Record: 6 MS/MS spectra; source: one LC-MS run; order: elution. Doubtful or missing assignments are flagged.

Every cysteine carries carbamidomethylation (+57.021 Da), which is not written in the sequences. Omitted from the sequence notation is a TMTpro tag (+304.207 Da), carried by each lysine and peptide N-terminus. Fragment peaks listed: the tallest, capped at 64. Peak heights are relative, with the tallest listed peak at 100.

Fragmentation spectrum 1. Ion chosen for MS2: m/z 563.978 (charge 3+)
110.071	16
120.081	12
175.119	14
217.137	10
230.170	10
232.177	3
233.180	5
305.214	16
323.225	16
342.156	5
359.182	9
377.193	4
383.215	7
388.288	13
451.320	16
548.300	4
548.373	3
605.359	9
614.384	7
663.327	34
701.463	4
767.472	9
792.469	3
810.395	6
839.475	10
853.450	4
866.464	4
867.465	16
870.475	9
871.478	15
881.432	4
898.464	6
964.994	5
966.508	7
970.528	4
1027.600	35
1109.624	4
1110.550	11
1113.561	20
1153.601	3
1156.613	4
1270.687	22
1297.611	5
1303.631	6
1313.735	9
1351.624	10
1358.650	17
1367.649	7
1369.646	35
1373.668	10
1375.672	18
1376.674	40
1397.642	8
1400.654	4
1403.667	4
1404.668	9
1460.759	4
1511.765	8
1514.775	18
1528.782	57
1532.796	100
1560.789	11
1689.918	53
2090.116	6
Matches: no reliable match

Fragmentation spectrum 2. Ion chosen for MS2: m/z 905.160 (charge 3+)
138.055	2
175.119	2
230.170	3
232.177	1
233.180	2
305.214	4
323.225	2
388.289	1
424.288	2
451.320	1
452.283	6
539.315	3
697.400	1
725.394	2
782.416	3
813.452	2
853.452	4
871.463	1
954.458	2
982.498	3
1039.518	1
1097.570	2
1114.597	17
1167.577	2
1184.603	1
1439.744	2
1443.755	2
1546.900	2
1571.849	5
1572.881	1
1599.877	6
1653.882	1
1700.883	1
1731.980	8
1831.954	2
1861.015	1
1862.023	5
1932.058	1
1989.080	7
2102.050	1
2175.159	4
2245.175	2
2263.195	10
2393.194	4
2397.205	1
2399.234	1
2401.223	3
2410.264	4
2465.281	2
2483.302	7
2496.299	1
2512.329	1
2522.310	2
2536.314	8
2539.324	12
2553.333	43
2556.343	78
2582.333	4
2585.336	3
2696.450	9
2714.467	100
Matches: not identified

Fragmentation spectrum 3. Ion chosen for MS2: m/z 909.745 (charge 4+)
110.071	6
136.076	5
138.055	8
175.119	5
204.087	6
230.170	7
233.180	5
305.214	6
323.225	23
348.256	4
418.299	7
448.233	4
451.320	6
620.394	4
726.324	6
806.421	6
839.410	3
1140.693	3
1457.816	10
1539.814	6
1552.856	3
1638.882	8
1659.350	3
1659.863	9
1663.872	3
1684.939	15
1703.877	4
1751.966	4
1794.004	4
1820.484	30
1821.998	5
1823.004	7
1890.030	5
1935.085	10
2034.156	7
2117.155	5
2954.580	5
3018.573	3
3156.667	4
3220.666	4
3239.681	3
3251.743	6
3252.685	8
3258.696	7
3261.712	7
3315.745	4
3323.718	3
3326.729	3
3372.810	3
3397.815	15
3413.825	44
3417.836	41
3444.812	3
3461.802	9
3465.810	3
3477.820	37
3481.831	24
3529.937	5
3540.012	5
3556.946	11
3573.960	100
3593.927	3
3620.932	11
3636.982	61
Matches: no confident match

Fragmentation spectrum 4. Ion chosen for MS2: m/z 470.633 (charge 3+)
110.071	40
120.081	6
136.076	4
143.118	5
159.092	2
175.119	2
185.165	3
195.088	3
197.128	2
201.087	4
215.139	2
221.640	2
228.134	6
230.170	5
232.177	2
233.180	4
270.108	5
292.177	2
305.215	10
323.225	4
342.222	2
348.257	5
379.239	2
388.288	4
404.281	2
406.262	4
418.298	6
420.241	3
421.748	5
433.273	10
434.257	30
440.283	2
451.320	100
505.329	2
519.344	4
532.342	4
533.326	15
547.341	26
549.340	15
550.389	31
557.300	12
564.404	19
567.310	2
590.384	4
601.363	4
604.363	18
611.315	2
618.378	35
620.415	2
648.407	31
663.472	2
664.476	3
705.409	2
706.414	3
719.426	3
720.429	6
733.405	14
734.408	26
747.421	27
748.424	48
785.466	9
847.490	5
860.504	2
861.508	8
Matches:
1. ELAELVK (85%)
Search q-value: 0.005
Marked peaks: 305.215 is intact tag; 406.262 is a1; 434.257 is b1; 451.320 is y1; 519.344 is a2; 547.341 is b2; 550.389 is y2; 590.384 is a3; 618.378 is b3; 663.472 is y3; 719.426 is a4; 747.421 is b4; 860.504 is b5

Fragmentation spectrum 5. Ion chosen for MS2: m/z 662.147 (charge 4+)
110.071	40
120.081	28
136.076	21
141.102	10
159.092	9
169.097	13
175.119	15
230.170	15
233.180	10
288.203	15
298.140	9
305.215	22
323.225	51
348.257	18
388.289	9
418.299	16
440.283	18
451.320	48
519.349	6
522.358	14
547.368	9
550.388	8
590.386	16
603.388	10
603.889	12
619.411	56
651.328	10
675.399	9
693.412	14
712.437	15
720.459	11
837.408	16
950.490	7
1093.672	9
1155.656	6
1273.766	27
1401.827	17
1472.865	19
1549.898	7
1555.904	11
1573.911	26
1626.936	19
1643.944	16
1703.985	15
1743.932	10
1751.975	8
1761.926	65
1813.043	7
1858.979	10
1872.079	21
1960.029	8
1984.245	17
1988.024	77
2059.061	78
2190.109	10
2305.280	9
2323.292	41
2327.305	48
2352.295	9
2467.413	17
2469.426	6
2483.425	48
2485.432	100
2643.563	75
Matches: unidentified

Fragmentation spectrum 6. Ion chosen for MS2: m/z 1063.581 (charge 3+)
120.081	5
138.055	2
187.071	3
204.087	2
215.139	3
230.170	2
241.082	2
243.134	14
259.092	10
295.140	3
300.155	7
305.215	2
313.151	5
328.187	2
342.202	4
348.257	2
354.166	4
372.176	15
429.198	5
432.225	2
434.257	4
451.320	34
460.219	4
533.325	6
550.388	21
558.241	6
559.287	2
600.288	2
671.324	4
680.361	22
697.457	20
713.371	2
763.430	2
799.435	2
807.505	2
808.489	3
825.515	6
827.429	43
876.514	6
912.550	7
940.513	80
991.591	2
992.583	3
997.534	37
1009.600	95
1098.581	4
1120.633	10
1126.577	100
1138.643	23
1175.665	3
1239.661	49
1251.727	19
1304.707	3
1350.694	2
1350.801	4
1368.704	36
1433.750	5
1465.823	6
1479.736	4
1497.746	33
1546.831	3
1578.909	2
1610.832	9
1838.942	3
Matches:
1. EVM(+15.99)FLGELEEILDVIEPSQFVK (99%)
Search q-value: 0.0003; Species: Rattus norvegicus
Marked peaks: 120.081 is immonium F; 187.071 is int. GE; 215.139 is int. EL-CO; 241.082 is int. EE-H2O; 243.134 is int. EL; 259.092 is int. EE; 295.140 is int. PSQ-H2O; 300.155 is int. LGE; 305.215 is intact tag; 313.151 is int. PSQ; 328.187 is int. LDV; 342.202 is int. ILD; 354.166 is int. ELE-H2O; 372.176 is int. ELE; 429.198 is int. GELE; 434.257 is b1; 451.320 is y1; 460.219 is int. PSQF; 533.325 is b2; 550.388 is y2; 559.287 is int. PSQFV; 680.361 is b3; 697.457 is y3; 763.430 is b4-CH4SO; 799.435 is a4; 807.505 is y4-H2O; 808.489 is y4-NH3; 825.515 is y4; 827.429 is b4; 876.514 is b5-CH4SO; 912.550 is y5; 940.513 is b5; 991.591 is y6-H2O; 997.534 is b6; 1009.600 is y6; 1098.581 is a7; 1120.633 is y7-H2O; 1126.577 is b7; 1138.643 is y7; 1175.665 is b8-CH4SO; 1239.661 is b8; 1251.727 is y8; 1304.707 is b9-CH4SO; 1350.694 is b9-H2O; 1350.801 is y9; 1368.704 is b9; 1433.750 is b10-CH4SO; 1465.823 is y10; 1479.736 is b10-H2O; 1497.746 is b10; 1546.831 is b11-CH4SO; 1578.909 is y11; 1610.832 is b11; 1838.942 is b13

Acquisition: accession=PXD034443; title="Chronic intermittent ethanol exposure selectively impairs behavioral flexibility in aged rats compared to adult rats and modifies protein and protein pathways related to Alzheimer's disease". Sample source (organism): Rattus norvegicus. Sample details: material: hippocampus; time: aged (70 weeks old at start); tmt mix: ethanol gavage and water gavage rats; fraction: 2. Digestion of the proteins employed trypsin. Acquisition instrument: Q Exactive HF.